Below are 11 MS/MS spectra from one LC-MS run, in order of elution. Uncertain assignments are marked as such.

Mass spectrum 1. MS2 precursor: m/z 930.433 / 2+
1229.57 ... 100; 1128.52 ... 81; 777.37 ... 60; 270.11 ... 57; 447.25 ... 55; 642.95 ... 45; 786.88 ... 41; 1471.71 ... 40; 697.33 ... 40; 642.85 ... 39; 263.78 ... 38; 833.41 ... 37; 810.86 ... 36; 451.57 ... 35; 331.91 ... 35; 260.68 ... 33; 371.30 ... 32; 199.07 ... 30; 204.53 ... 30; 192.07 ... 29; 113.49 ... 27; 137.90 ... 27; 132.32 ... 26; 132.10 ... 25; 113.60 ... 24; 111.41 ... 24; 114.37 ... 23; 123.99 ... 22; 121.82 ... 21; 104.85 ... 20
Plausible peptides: {"DTATGK(cam)TTSYSNEAAGTK": "tentative"}
What each peak is: 447.25 y5; 777.37 y8; 1128.52 y11; 1229.57 y12; 1471.71 y14; 786.88 y15++; 833.41 b8; 199.07 b2-H2O; 270.11 b3-H2O

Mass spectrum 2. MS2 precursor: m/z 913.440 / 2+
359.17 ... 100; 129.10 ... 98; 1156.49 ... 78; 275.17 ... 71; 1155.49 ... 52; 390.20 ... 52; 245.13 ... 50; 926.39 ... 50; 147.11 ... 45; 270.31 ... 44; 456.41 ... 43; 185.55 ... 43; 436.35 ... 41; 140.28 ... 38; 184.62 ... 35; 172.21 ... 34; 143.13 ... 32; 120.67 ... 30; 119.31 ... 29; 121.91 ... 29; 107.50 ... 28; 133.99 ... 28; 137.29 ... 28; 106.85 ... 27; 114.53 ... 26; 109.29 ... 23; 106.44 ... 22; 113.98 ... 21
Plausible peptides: {"KAPFNLTQSGYNDN(deam)GAK": "good"}
Bonds covered: 5 of 16
What each peak is: 147.11 y1; 275.17 y3; 390.20 y4; 926.39 y9; 1155.49 y11; 129.10 y1-H2O; 359.17 internal PFN

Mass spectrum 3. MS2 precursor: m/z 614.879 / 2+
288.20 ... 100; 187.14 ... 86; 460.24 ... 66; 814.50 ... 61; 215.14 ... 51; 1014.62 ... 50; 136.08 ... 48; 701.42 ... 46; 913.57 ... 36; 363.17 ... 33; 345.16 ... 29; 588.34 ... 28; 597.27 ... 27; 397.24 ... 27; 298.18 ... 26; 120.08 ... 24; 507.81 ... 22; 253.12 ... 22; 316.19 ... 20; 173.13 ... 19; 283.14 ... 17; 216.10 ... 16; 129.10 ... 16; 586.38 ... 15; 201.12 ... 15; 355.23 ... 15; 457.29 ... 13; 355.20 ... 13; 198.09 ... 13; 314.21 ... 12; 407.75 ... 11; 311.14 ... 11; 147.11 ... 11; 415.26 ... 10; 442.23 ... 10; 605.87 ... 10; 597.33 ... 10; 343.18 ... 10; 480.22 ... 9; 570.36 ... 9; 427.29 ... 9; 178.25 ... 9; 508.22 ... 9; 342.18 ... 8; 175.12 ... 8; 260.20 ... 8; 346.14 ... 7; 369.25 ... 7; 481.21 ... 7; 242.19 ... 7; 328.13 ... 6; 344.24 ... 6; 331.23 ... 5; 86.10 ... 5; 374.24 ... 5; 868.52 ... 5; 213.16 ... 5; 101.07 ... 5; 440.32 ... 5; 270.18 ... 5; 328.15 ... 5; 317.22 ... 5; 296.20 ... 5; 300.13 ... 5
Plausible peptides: {"TLTVIIKPTDK": "firm"}
Bonds covered: 7 of 10; Cleavage: one end was not made by the enzyme
What each peak is: 147.11 y1; 460.24 y4; 588.34 y5; 701.42 y6; 814.50 y7; 407.75 y7++; 913.57 y8; 457.29 y8++; 1014.62 y9; 507.81 y9++; 215.14 b2; 316.19 b3; 415.26 b4; 129.10 y1-H2O; 442.23 y4-H2O; 298.18 b3-H2O; 397.24 b4-H2O; 187.14 a2; 605.87 parent-H2O++; 173.13 internal TV-CO; 201.12 internal TV; 213.16 internal VI; 242.19 internal IK; 296.20 internal LTV-H2O; 314.21 internal LTV; 427.29 internal LTVI; 86.10 imm L/I

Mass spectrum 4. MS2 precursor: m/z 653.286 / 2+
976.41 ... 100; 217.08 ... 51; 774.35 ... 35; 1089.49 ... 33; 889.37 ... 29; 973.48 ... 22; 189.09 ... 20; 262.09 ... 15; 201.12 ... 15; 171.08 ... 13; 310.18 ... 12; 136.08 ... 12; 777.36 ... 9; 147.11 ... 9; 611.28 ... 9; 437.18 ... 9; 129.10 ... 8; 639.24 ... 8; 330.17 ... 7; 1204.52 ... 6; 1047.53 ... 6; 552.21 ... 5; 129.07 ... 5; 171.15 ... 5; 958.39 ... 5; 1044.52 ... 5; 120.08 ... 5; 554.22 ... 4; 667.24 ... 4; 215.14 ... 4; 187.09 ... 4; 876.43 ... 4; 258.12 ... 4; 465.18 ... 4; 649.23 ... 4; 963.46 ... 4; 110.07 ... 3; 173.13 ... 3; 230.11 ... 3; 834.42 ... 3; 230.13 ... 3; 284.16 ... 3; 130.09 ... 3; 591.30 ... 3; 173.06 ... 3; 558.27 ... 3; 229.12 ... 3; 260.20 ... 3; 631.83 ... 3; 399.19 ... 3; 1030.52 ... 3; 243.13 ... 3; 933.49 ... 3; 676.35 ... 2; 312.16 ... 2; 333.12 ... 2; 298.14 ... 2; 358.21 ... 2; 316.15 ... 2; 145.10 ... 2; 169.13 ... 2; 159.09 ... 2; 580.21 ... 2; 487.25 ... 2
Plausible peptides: {"TDISDYN(-nh3)GFYK": "fair"}
What each peak is: 147.11 y1; 310.18 y2; 611.28 y5; 774.35 y6; 889.37 y7; 976.41 y8; 1089.49 y9; 1204.52 y10; 217.08 b2; 330.17 b3; 129.10 y1-H2O; 130.09 y1-NH3; 958.39 y8-H2O; 312.16 b3-H2O; 399.19 b4-H2O; 189.09 a2; 173.13 internal IS-CO; 201.12 internal IS; 229.12 internal DI; 298.14 internal DIS-H2O; 316.15 internal DIS; 465.18 internal YN(-nh3)GF; 120.08 imm F; 136.08 imm Y

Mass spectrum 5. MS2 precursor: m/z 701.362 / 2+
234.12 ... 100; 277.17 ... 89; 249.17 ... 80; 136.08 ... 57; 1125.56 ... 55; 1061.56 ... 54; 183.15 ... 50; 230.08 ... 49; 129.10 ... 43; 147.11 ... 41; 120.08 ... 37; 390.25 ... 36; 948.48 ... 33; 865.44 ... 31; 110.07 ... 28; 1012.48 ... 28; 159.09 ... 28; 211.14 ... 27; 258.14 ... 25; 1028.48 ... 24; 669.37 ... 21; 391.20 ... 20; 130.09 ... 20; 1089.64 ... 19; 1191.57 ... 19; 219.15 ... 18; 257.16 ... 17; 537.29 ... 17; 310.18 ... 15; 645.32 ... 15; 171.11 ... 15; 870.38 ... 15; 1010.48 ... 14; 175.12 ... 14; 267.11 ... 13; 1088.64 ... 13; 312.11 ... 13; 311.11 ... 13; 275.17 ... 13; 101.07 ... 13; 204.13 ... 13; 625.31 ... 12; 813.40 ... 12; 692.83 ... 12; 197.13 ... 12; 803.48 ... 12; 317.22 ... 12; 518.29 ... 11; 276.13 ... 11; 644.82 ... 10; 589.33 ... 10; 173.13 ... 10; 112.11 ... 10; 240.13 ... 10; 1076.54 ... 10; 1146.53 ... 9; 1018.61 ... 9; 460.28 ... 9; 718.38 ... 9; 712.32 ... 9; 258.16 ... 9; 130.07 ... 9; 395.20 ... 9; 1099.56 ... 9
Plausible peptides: {"(+26)-IHIM(ox)FEASGVQK": "good"}
Bonds covered: 9 of 11
What each peak is: 147.11 y1; 275.17 y2; 518.29 y5; 589.33 y6; 718.38 y7; 865.44 y8; 1012.48 y9; 1125.56 y10; 277.17 b2; 390.25 b3; 537.29 b4; 813.40 b6; 1028.48 b9; 129.10 y1-H2O; 130.09 y1-NH3; 257.16 y2-H2O; 258.14 y2-NH3; 948.48 y9-CH4SO; 1061.56 y10-CH4SO; 1010.48 b9-H2O; 112.11 a1; 249.17 a2; 669.37 parent-CH4SO++; 101.07 imm Q; 110.07 imm H; 120.08 imm F

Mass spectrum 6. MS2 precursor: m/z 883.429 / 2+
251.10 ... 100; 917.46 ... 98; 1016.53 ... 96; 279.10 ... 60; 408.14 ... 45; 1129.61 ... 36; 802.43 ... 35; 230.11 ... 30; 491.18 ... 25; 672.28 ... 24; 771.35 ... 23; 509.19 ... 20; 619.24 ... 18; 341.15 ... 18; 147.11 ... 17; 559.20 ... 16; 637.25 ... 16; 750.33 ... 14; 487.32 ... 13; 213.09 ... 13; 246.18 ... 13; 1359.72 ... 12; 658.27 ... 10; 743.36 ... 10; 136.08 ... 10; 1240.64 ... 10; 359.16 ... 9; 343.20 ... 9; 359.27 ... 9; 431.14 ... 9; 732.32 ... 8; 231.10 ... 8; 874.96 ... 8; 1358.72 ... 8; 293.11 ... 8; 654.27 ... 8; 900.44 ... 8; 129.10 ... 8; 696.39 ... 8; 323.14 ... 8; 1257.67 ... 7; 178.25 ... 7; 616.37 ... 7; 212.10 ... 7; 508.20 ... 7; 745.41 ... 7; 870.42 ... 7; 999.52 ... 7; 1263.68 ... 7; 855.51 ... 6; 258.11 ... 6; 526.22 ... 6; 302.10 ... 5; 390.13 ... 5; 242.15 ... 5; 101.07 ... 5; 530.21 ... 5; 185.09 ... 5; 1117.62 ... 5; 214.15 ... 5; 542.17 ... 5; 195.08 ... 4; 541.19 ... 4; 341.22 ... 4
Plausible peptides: {"DYETQIVN(deam)GEEQIVK": "firm"}
Bonds covered: 13 of 14; Protein: Fibronectin type-III domain-containing protein (CLI71_05850, A0A2A6EFQ7)
What each peak is: 147.11 y1; 246.18 y2; 359.27 y3; 487.32 y4; 616.37 y5; 745.41 y6; 802.43 y7; 917.46 y8; 1016.53 y9; 1129.61 y10; 1257.67 y11; 1358.72 y12; 279.10 b2; 408.14 b3; 509.19 b4; 637.25 b5; 750.33 b6; 129.10 y1-H2O; 900.44 y8-NH3; 1240.64 y11-NH3; 390.13 b3-H2O; 491.18 b4-H2O; 619.24 b5-H2O; 732.32 b6-H2O; 251.10 a2; 212.10 internal TQ-H2O; 213.09 internal ET-H2O; 214.15 internal QI-CO; 230.11 internal TQ; 231.10 internal ET; 242.15 internal QI; 258.11 internal EQ; 293.11 internal YE; 302.10 internal N(deam)GE; 341.15 internal ETQ-H2O; 341.22 internal QIV; 343.20 internal TQI; 359.16 internal ETQ; 431.14 internal N(deam)GEE; 101.07 imm Q; 136.08 imm Y; 1359.72 y12 iso1

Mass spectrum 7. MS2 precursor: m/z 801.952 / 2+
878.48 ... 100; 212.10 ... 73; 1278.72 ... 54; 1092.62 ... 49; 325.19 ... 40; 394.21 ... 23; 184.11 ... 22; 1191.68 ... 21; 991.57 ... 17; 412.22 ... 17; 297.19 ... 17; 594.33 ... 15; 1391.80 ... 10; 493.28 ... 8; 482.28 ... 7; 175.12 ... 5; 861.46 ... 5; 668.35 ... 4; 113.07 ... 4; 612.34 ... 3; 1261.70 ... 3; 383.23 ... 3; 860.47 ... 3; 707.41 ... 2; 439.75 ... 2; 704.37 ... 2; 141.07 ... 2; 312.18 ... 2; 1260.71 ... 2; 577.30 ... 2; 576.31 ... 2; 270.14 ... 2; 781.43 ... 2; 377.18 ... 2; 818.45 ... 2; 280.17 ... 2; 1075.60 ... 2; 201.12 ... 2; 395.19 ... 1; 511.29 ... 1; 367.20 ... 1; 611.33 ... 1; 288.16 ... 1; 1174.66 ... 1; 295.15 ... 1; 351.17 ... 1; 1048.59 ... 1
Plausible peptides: {"(+26)-NALSVTIPLGEGIHR": "good"}
Bonds covered: 13 of 14
What each peak is: 175.12 y1; 312.18 y2; 482.28 y4; 611.33 y5; 668.35 y6; 781.43 y7; 878.48 y8; 439.75 y8++; 991.57 y9; 1092.62 y10; 1191.68 y11; 1278.72 y12; 1391.80 y13; 141.07 b1; 212.10 b2; 325.19 b3; 412.22 b4; 511.29 b5; 612.34 b6; 295.15 y2-NH3; 860.47 y8-H2O; 861.46 y8-NH3; 1075.60 y10-NH3; 1174.66 y11-NH3; 1260.71 y12-H2O; 1261.70 y12-NH3; 394.21 b4-H2O; 395.19 b4-NH3; 493.28 b5-H2O; 594.33 b6-H2O; 707.41 b7-H2O; 113.07 a1; 184.11 a2; 297.19 a3; 201.12 internal LS; 270.14 internal SVT-H2O; 288.16 internal SVT

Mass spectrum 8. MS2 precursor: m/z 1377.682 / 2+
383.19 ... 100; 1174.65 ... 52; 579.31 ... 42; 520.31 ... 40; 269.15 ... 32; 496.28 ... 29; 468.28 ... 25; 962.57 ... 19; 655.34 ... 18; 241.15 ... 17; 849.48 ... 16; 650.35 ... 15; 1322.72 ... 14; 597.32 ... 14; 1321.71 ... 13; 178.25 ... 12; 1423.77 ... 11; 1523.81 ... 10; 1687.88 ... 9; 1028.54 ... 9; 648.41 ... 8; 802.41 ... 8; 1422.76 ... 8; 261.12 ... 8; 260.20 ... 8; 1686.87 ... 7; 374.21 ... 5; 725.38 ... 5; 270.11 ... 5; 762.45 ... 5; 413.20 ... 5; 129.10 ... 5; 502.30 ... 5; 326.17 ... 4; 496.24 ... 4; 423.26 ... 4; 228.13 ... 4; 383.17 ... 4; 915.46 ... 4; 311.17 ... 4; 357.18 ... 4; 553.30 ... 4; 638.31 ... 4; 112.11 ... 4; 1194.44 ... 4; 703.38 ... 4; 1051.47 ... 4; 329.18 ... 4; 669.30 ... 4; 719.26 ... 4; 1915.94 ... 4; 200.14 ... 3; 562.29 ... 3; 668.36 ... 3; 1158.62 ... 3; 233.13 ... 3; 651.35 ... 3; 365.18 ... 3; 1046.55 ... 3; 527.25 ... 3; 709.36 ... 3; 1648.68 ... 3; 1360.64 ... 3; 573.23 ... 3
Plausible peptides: {"(+26)-LENITAGNNDYTTFPDLSNKPYLK": "good"}
Bonds covered: 19 of 23
What each peak is: 260.20 y2; 423.26 y3; 520.31 y4; 648.41 y5; 762.45 y6; 849.48 y7; 962.57 y8; 1174.65 y10; 1321.71 y11; 1422.76 y12; 1523.81 y13; 1686.87 y14; 1915.94 y16; 269.15 b2; 383.19 b3; 496.28 b4; 597.32 b5; 668.36 b6; 725.38 b7; 129.10 y1-H2O; 502.30 y4-H2O; 365.18 b3-H2O; 579.31 b5-H2O; 650.35 b6-H2O; 1051.47 b10-NH3; 112.11 a1; 241.15 a2; 468.28 a4; 200.14 internal NI-CO; 228.13 internal NI; 233.13 internal PY-CO; 261.12 internal PY; 311.17 internal NIT-H2O; 326.17 internal PDL; 329.18 internal NIT; 357.18 internal ENI; 374.21 internal PYL; 413.20 internal PDLS; 527.25 internal PDLSN; 655.34 internal PDLSNK; 1322.72 y11 iso1; 1423.77 y12 iso1; 1687.88 y14 iso1

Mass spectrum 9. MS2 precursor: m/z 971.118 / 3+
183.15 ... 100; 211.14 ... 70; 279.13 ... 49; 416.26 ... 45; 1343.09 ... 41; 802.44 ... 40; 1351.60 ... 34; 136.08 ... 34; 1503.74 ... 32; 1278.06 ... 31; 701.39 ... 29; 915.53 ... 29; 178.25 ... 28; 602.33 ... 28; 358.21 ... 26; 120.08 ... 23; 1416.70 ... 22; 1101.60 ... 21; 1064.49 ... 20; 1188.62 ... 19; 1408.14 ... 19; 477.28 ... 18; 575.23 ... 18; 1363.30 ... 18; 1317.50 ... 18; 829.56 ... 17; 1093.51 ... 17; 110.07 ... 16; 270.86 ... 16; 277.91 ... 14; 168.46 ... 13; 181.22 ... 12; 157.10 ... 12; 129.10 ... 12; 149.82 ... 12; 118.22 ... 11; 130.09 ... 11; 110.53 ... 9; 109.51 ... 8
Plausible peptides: {"PLFFDFENC(cam)THSNNSGEITVADIQR": "good"}
Bonds covered: 11 of 24
What each peak is: 416.26 y3; 602.33 y5; 701.39 y6; 802.44 y7; 915.53 y8; 1101.60 y10; 1188.62 y11; 1416.70 y13; 1503.74 y14; 211.14 b2; 358.21 b3; 1064.49 y19-NH3++; 183.15 a2; 110.07 imm H; 120.08 imm F

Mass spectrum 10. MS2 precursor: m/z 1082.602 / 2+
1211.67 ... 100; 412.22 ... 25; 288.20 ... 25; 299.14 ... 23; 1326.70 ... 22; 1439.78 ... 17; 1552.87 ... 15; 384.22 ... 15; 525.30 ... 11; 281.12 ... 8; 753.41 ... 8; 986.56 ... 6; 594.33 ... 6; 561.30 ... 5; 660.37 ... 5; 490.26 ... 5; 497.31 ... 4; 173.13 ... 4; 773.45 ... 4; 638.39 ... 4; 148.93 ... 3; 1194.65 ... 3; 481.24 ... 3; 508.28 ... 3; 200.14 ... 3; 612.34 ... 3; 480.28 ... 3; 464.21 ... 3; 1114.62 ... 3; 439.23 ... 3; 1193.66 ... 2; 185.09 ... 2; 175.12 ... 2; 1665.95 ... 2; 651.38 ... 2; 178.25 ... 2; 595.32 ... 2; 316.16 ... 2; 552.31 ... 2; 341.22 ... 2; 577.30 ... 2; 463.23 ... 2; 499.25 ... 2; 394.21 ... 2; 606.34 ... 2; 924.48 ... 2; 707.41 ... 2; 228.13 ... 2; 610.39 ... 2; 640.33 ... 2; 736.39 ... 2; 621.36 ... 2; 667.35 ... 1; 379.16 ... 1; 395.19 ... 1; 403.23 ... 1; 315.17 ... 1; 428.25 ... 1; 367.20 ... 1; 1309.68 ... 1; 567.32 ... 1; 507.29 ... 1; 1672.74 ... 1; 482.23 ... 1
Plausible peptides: {"SIPSNILLDPQGK(fo)IVASDLR": "good"}
Bonds covered: 14 of 19
What each peak is: 175.12 y1; 288.20 y2; 403.23 y3; 490.26 y4; 561.30 y5; 660.37 y6; 773.45 y7; 986.56 y9; 1114.62 y10; 1211.67 y11; 606.34 y11++; 1326.70 y12; 1439.78 y13; 1552.87 y14; 1665.95 y15; 499.25 b5; 612.34 b6; 1193.66 y11-H2O; 1194.65 y11-NH3; 1309.68 y12-NH3; 367.20 b4-H2O; 481.24 b5-H2O; 482.23 b5-NH3; 594.33 b6-H2O; 707.41 b7-H2O; 173.13 a2; 185.09 internal PS; 200.14 internal NI-CO; 228.13 internal NI; 281.12 internal PSN-H2O; 299.14 internal PSN; 315.17 internal SNI; 341.22 internal NIL; 412.22 internal IPSN; 428.25 internal SNIL; 439.23 internal PQGK(fo); 525.30 internal PSNIL; 552.31 internal PQGK(fo)I; 638.39 internal PSNILL; 651.38 internal PQGK(fo)IV

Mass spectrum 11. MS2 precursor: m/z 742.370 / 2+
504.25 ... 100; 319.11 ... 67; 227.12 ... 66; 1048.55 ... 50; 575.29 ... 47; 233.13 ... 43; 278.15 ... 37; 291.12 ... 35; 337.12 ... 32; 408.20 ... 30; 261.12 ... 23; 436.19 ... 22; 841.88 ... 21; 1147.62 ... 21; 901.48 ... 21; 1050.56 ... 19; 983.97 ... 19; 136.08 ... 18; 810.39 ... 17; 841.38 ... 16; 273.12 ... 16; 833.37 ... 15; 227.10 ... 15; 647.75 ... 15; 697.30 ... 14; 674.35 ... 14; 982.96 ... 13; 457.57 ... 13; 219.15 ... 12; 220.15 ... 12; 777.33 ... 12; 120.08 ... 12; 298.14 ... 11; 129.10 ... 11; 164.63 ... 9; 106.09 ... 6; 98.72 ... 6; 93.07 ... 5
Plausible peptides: {"(ac)-M(ox)FVFNLVAPEMK": "good"}
Bonds covered: 8 of 11
What each peak is: 278.15 y2; 504.25 y4; 575.29 y5; 674.35 y6; 901.48 y8; 1048.55 y9; 1147.62 y10; 337.12 b2; 436.19 b3; 697.30 b5; 810.39 b6; 129.10 y1-H2O; 261.12 y2-NH3; 273.12 b2-CH4SO; 319.11 b2-H2O; 408.20 a3; 227.10 internal PE; 298.14 internal APE; 120.08 imm F

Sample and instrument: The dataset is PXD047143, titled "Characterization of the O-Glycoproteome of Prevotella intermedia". The sample material stems from Prevotella intermedia ATCC 25611 = DSM 20706. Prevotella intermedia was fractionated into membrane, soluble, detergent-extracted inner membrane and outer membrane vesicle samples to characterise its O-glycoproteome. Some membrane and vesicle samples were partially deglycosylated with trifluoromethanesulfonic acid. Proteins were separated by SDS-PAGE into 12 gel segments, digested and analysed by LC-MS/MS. Recorded for this sample: strain: ATCC 25611. The peptides result from digestion with trypsin. The instrument used was Orbitrap Fusion Lumos.